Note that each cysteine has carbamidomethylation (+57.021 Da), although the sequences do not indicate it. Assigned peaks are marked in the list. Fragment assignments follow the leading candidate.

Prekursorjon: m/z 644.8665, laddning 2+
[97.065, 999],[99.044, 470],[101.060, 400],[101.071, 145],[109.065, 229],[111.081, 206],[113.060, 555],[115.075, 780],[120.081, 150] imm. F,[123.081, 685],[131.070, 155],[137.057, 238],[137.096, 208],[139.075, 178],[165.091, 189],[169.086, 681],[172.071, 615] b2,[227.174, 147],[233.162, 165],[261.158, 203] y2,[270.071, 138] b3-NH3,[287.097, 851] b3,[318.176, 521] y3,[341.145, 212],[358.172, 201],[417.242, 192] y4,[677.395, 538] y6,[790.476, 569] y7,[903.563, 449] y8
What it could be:
  GNDVIIFLVGNK: 99%
PTMs: none
Calculated mass: 1287.7187 Da
Precursor error: -0.2 ppm
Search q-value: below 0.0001
Protein match: Uncharacterized protein (CHLRE_01g047550v5, A8HN42)
Protein's organism: Chlamydomonas reinhardtii
Observed mass: 1287.718 Da

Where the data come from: The biological material was derived from Chlamydomonas reinhardtii. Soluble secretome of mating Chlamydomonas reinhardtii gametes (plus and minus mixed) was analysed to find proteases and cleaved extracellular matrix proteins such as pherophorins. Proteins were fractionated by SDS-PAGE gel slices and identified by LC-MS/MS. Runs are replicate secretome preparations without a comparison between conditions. The digestion used trypsin. Tandem mass spectra were obtained on Orbitrap Fusion.